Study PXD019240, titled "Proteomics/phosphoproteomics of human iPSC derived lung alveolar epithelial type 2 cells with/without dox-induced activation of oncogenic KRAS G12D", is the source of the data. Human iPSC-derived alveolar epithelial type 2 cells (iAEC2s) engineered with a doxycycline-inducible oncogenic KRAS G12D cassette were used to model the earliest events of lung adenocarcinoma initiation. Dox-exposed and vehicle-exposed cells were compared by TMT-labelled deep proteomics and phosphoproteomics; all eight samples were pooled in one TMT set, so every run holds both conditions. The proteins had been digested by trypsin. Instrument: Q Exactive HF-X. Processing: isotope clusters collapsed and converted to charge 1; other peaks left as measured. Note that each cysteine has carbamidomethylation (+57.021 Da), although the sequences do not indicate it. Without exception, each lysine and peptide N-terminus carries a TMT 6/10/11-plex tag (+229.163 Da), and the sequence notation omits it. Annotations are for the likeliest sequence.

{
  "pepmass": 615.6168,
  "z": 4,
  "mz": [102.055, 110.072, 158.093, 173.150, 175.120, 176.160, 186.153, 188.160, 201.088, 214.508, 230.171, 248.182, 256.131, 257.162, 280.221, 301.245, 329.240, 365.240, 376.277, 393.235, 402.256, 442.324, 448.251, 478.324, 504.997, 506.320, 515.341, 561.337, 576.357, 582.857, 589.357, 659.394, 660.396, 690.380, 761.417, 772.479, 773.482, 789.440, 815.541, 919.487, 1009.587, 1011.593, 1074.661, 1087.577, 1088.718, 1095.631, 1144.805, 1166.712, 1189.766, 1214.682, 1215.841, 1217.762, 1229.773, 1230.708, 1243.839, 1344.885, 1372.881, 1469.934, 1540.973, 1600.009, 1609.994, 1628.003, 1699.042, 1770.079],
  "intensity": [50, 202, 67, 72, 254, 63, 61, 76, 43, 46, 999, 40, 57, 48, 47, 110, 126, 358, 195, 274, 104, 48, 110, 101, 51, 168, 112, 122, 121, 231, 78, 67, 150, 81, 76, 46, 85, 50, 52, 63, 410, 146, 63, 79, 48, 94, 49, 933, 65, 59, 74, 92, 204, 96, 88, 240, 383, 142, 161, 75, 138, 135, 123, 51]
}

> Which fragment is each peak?
175.120,y1
448.251,y4
561.337,y5
690.380,y6
761.417,y7
919.487,y9
1087.577,y11
815.541,b3
1243.839,b5
1372.881,b6
1469.934,b7
1540.973,b8
1628.003,b9
1699.042,b10
1770.079,b11
158.093,y1-NH3
257.162,y2-NH3
1609.994,b9-H2O
1215.841,a5
1344.885,a6
1600.009,a9
256.131,PAS internal
102.055,imm E
230.171,tag ion

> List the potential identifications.
KVEKAEPASAAELSSVR
P(correct): 99%